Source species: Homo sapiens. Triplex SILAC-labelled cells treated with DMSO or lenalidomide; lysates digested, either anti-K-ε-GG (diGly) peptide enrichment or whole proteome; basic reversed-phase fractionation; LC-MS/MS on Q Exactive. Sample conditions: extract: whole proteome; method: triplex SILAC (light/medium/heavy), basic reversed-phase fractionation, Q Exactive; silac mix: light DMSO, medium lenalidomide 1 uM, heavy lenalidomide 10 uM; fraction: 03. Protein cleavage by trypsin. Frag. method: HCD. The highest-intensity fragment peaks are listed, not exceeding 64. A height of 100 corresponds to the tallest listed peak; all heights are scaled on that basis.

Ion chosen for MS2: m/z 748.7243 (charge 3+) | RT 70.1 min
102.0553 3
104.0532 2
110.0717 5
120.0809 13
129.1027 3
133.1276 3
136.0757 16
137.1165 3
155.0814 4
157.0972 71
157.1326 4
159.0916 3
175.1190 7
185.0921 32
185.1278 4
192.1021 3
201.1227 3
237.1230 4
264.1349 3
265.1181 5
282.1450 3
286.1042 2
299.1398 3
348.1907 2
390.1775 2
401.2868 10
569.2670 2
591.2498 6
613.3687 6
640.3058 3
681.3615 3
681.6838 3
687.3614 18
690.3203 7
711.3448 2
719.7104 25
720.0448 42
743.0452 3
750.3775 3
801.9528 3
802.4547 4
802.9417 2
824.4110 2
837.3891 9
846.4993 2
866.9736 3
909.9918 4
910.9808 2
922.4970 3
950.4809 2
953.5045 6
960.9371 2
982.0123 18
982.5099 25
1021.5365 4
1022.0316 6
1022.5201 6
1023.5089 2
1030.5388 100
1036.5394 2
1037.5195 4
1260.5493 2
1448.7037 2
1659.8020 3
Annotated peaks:
102.0553: immonium E
136.0757: immonium Y
155.0814: int PG
157.0972: a2
175.1190: y1
185.0921: b2
201.1227: int TV
264.1349: b3-H2O
282.1450: b3
401.2868: y3
613.3687: y5
687.3614: y18^3+
719.7104: y19^3+
720.0448: y19^3+ M+1
743.0452: prec-NH3^3+
801.9528: y13^2+
802.4547: y13^2+ M+1
909.9918: y15^2+
953.5045: y16^2+
982.0123: y17^2+
982.5099: y17^2+ M+1
1021.5365: y18-H2O^2+
1022.0316: y18-NH3^2+
1030.5388: y18^2+
Putative peptide: SPPGSSETVELVRYEPDLLR - 0.90
Formula: C98H158N26O34
Mass error: +3.4 ppm
Intensity explained: 75%
Cleavages seen: 9 of 19
Protein's organism: Homo sapiens
Precursor neutral mass: 2243.151 Da